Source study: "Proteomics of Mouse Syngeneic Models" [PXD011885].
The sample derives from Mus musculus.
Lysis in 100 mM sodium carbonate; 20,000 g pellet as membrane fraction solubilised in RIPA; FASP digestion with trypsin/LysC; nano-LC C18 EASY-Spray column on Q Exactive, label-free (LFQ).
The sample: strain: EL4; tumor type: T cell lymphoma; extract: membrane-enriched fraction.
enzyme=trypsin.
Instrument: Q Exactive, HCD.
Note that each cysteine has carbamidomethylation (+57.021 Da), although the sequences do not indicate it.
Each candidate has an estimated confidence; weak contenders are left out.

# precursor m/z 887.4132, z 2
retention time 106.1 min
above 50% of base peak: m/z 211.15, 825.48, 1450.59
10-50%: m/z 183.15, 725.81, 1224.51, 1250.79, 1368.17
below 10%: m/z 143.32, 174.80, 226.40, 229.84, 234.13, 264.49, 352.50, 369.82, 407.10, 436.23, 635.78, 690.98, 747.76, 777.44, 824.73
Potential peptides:
1. IPIPEEEYSCFSFR [60%]
Observed mass: 1772.812 Da
Matched peaks:
ion	m/z
y11	1450.59
b2	211.15
y11 2+	725.81
a2	183.15
y9	1224.51